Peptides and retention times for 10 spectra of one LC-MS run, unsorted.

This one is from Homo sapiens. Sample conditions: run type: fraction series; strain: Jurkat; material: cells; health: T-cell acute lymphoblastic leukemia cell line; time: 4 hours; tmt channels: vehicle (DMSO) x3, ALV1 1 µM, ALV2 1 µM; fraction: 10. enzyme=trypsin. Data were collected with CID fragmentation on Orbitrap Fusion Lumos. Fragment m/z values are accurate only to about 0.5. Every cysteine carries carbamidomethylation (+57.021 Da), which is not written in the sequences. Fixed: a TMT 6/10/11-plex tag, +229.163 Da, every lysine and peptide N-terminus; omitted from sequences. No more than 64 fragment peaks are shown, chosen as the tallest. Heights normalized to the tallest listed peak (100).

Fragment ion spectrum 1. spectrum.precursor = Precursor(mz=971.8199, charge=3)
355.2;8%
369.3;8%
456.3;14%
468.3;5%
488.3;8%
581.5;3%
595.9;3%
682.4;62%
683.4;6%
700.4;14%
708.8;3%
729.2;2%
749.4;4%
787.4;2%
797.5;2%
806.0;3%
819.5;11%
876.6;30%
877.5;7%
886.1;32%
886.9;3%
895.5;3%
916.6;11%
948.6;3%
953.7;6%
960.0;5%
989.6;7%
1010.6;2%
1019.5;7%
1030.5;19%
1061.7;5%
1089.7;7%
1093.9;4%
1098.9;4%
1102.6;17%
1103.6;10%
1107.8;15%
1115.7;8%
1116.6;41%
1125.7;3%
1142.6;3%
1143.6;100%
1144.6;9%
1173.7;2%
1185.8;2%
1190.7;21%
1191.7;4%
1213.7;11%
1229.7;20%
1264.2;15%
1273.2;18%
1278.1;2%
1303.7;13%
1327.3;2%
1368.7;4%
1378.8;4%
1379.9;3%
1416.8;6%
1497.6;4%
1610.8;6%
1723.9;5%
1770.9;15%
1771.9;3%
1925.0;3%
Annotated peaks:
369.3 y3
456.3 y4
682.4 y6
819.5 y7
876.6 y8
989.6 y9
1103.6 y10
1190.7 y11
595.9 y11²⁺
1303.7 y12
1416.8 y13
708.8 y13²⁺
1770.9 y16
886.1 y16²⁺
1213.7 y22²⁺
1278.1 y23²⁺
488.3 b2
700.4 b4
787.4 b5
916.6 b6
1030.5 b7
1143.6 b8
1368.7 b10
1497.6 b11
1610.8 b12
806.0 b12²⁺
1723.9 b13
1925.0 b15
1019.5 b16²⁺
1116.6 b18²⁺
1229.7 b20²⁺
1273.2 b21²⁺
1173.7 y11-NH3
1125.7 b8-H2O
1010.6 b16-H2O²⁺
1264.2 b21-H2O²⁺
1115.7 a8
1107.8 y20²⁺ or b18-H2O²⁺
683.4 y6 isotope
877.5 y8 isotope
1144.6 b8 isotope
1191.7 y11 isotope
1771.9 y16 isotope
Candidate peptides: {"EEPDSENIPQELLSNLGHPESPPR": "99%"}
Elution time: 154.8 minutes

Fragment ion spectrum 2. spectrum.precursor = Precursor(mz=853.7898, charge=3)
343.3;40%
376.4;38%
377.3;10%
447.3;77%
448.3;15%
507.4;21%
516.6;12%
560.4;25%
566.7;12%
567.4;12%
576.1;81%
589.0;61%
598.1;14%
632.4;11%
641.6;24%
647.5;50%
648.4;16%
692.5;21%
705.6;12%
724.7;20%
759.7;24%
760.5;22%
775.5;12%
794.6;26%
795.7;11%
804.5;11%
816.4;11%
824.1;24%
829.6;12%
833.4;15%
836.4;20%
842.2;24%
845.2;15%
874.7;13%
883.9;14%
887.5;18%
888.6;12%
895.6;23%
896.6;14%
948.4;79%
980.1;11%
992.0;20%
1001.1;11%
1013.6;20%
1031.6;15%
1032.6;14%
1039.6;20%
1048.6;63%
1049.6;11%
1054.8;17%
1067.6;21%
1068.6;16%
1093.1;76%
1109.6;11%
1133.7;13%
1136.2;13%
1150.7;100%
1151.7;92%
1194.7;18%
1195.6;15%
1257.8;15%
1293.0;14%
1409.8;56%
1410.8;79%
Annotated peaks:
376.4 y1
447.3 y2
560.4 y3
647.5 y4
794.6 y5
895.6 y6
1150.7 y9
576.1 y9²⁺
343.3 b1
816.4 b6
887.5 b7
1031.6 b9
1194.7 b10
598.1 b10²⁺
641.6 b11²⁺
1409.8 b12
705.6 b12²⁺
1133.7 y9-NH3
1013.6 b9-H2O
589.0 b10-H2O²⁺
632.4 b11-H2O²⁺
824.1 b15-H2O²⁺
874.7 b16-H2O²⁺
377.3 y1 isotope
448.3 y2 isotope
648.4 y4 isotope
795.7 y5 isotope
888.6 b7 isotope
896.6 y6 isotope
1195.6 b10 isotope
Candidate peptides: {"IPGDFGAGSYSQPSATFSLAK": "99%"}
Elution time: 179.4 minutes

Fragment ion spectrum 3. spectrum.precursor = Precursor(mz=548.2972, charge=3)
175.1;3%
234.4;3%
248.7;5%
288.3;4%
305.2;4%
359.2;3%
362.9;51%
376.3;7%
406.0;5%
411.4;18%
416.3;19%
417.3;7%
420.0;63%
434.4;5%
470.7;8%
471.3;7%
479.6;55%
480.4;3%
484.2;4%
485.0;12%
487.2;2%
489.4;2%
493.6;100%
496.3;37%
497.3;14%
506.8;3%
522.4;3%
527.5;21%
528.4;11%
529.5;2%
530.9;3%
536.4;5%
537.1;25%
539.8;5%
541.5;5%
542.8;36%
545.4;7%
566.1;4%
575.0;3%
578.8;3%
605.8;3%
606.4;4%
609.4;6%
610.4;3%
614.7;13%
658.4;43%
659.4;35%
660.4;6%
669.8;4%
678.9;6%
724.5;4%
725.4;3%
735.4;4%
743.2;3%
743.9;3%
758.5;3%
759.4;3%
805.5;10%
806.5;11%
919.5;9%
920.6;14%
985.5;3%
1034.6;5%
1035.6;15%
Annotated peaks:
175.1 y1
288.3 y2
416.3 y3
545.4 y4
658.4 y5
805.5 y6
919.5 y7
1034.6 y8
359.2 b1
496.3 b2
609.4 b3
305.2 b3²⁺
724.5 b4
362.9 b4²⁺
420.0 b5²⁺
985.5 b6
493.6 b6²⁺
614.7 b8²⁺
417.3 y3 isotope
497.3 b2 isotope
Candidate peptides: {"EHIDNFLEQLR": "99%"}
Elution time: 111.1 minutes

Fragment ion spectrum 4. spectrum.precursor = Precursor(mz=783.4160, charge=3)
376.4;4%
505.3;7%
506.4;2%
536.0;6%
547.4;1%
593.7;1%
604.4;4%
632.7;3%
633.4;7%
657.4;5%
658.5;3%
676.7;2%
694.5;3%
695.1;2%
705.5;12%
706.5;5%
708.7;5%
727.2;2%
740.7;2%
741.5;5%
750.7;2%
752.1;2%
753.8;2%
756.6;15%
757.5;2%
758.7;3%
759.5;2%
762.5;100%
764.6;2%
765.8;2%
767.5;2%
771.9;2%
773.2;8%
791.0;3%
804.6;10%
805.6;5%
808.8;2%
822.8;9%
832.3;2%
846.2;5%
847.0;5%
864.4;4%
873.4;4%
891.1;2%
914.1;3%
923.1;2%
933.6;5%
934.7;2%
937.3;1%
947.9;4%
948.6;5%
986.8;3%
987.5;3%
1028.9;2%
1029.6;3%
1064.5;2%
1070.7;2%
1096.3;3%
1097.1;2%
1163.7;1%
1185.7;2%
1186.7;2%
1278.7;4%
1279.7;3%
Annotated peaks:
376.4 y1
505.3 y2
604.4 y3
705.5 y4
804.6 y5
933.6 y6
1185.7 y8
986.8 y15²⁺
547.4 b3
694.5 b4
1163.7 b8
1278.7 b9
773.2 b11²⁺
822.8 b12²⁺
506.4 y2 isotope
706.5 y4 isotope
805.6 y5 isotope
934.7 y6 isotope
1279.7 b9 isotope
Candidate peptides: {"M[+15.9949]VAFNNQIDHEVTVEK": "99%"}
Elution time: 85.8 minutes

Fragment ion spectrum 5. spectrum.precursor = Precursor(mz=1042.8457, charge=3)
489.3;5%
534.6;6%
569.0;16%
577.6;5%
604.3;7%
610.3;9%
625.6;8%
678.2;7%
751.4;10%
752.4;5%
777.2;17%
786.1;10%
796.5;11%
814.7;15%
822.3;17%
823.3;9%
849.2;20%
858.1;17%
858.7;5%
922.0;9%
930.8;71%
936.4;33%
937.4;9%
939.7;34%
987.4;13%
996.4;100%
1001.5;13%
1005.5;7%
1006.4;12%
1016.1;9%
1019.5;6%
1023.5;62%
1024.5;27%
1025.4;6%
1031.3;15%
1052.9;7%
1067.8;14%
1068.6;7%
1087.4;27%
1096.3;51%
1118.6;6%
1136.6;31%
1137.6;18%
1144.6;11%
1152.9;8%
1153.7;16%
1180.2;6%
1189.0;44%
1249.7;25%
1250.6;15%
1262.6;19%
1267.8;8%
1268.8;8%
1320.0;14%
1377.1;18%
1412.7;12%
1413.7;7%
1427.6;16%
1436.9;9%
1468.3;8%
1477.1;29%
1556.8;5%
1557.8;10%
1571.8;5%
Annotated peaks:
489.3 y4
604.3 y5
751.4 y6
822.3 y7
936.4 y8
1023.5 y9
1136.6 y10
1249.7 y11
1412.7 y12
1556.8 y14
930.8 y17²⁺
610.3 b4
796.5 b6
534.6 b9²⁺
1267.8 b11
786.1 b14²⁺
814.7 b15²⁺
858.1 b16²⁺
939.7 b17²⁺
996.4 b18²⁺
1052.9 b19²⁺
1096.3 b20²⁺
1189.0 b22²⁺
1262.6 b23²⁺
1320.0 b24²⁺
1377.1 b25²⁺
1427.6 b26²⁺
1477.1 b27²⁺
1005.5 y9-H2O
1006.4 y9-NH3
1118.6 y10-H2O
849.2 b16-H2O²⁺
569.0 y10²⁺ or b10-H2O²⁺
625.6 y11²⁺ or b11-H2O²⁺
1087.4 y20²⁺ or b20-H2O²⁺
752.4 y6 isotope
823.3 y7 isotope
937.4 y8 isotope
1024.5 y9 isotope
1137.6 y10 isotope
1250.6 y11 isotope
1268.8 b11 isotope
Candidate peptides: {"GHADSVTGLSLSSEGSYLLSNAM[+15.9949]DNTVR": "99%"}
Elution time: 136.8 minutes

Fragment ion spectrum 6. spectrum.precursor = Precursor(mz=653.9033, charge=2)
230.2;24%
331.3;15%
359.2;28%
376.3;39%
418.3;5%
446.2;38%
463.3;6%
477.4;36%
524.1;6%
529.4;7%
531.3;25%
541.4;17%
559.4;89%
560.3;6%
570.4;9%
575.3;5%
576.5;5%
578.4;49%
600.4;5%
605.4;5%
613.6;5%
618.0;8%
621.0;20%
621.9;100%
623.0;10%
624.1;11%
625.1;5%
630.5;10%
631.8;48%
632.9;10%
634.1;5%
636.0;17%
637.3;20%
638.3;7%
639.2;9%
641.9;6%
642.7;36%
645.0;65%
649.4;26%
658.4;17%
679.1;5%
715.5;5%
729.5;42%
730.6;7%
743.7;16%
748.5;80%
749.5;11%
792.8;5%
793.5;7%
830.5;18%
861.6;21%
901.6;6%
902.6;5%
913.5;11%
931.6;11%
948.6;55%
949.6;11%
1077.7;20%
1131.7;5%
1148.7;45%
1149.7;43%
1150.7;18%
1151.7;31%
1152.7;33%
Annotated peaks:
376.3 y1
477.4 y2
578.4 y3
649.4 y4
748.5 y5
861.6 y6
948.6 y7
359.2 b1
446.2 b2
559.4 b3
658.4 b4
729.5 b5
830.5 b6
931.6 b7
541.4 b3-H2O
913.5 b7-H2O
331.3 a1
418.3 a2
531.3 a3
630.5 a4
645.0 prec-H2O²⁺
749.5 y5 isotope
949.6 y7 isotope
Candidate peptides: {"ESIVATTK": "99%"}
Elution time: 43.5 minutes

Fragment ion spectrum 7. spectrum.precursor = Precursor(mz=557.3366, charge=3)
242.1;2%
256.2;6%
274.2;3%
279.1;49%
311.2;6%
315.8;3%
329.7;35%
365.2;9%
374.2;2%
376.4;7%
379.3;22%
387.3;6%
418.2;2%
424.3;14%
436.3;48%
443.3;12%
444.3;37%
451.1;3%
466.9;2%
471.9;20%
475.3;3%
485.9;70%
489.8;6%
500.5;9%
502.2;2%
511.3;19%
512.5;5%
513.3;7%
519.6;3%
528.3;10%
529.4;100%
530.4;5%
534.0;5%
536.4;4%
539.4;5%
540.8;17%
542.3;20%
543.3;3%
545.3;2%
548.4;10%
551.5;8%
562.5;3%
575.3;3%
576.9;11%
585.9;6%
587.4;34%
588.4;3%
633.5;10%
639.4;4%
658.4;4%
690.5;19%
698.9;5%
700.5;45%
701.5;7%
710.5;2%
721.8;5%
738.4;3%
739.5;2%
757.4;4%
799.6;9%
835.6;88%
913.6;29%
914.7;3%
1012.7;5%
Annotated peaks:
274.2 y2
387.3 y3
500.5 y4
587.4 y5
700.5 y6
799.6 y7
913.6 y8
1012.7 y9
374.2 b2
511.3 b3
658.4 b4
329.7 b4²⁺
757.4 b5
379.3 b5²⁺
436.3 b6²⁺
485.9 b7²⁺
542.3 b8²⁺
585.9 b9²⁺
698.9 b11²⁺
576.9 b9-H2O²⁺
633.5 b10-H2O²⁺
551.5 prec-H2O³⁺
588.4 y5 isotope
701.5 y6 isotope
914.7 y8 isotope
Candidate peptides: {"SGHFVNVLSILVR": "99%"}
Elution time: 184.8 minutes

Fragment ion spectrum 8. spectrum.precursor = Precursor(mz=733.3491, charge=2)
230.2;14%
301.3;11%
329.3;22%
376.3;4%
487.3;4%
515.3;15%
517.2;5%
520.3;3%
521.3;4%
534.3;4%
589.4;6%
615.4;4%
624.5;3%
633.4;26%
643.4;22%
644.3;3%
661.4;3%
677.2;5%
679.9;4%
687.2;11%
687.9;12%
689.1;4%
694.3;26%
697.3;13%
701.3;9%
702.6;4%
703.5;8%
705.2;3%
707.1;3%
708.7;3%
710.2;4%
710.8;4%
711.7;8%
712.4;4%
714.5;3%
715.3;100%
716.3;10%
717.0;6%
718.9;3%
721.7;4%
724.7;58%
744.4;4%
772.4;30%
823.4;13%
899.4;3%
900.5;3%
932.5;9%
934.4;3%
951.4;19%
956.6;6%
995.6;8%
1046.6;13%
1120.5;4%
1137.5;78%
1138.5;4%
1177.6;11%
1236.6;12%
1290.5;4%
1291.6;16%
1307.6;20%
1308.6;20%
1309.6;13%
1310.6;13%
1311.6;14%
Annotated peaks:
534.3 y4
694.3 y5
823.4 y6
951.4 y7
1137.5 y8
329.3 b1
515.3 b2
643.4 b3
772.4 b4
932.5 b5
1046.6 b6
1177.6 b7
1291.6 b8
517.2 y4-NH3
677.2 y5-NH3
934.4 y7-NH3
1120.5 y8-NH3
301.3 a1
487.3 a2
615.4 a3
744.4 a4
724.7 prec-H2O²⁺
644.3 b3 isotope
1138.5 y8 isotope
Candidate peptides: {"VWQECNMNR": "99%"}
Elution time: 40.5 minutes

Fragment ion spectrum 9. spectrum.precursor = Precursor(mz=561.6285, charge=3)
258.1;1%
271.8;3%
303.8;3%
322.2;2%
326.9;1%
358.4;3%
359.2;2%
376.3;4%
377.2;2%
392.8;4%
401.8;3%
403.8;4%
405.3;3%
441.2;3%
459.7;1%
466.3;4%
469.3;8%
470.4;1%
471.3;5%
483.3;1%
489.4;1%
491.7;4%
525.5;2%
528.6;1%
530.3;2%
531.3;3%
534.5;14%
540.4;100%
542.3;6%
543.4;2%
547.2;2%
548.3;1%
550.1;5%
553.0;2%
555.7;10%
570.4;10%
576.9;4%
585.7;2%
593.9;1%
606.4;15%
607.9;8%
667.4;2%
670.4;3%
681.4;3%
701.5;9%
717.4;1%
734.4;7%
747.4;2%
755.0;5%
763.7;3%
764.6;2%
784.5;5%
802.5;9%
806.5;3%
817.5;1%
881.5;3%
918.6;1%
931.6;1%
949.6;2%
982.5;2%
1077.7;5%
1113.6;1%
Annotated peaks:
469.3 y3
606.4 y4
303.8 y4²⁺
734.4 y5
881.5 y6
441.2 y6²⁺
982.5 y7
491.7 y7²⁺
1113.6 y8
471.3 b2
570.4 b3
701.5 b4
802.5 b5
401.8 b5²⁺
949.6 b6
1077.7 b7
607.9 b8²⁺
681.4 b9²⁺
755.0 b10²⁺
784.5 b5-H2O
392.8 b5-H2O²⁺
466.3 b6-H2O²⁺
542.3 a3
555.7 prec-H2O³⁺
470.4 y3 isotope
Candidate peptides: {"QLVMTFQHFM[+15.9949]R": "99%"}
Elution time: 99.5 minutes

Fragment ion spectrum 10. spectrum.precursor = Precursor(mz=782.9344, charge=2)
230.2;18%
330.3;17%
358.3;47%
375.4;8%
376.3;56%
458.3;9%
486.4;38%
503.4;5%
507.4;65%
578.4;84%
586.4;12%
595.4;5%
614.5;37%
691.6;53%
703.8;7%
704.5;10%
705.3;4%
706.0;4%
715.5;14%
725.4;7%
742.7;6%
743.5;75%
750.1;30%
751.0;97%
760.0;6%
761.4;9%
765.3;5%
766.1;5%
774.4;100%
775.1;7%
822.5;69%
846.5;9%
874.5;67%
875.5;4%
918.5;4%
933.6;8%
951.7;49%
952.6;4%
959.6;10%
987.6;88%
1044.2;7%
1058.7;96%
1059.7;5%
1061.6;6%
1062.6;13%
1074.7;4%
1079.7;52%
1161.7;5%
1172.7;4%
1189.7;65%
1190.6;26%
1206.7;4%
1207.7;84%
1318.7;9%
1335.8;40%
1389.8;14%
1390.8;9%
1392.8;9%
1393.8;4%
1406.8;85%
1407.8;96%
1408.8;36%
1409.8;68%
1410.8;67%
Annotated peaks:
376.3 y1
507.4 y2
578.4 y3
691.6 y4
822.5 y5
951.7 y6
1079.7 y7
1207.7 y8
358.3 b1
486.4 b2
614.5 b3
743.5 b4
874.5 b5
987.6 b6
1058.7 b7
1189.7 b8
933.6 y6-H2O
1061.6 y7-H2O
1062.6 y7-NH3
725.4 b4-H2O
1172.7 b8-NH3
330.3 a1
458.3 a2
586.4 a3
715.5 a4
846.5 a5
959.6 a6
1161.7 a8
774.4 prec-H2O²⁺
875.5 b5 isotope
952.6 y6 isotope
1059.7 b7 isotope
1190.6 b8 isotope
Candidate peptides: {"QQQEMLAMK": "99%"}
Elution time: 65.4 minutes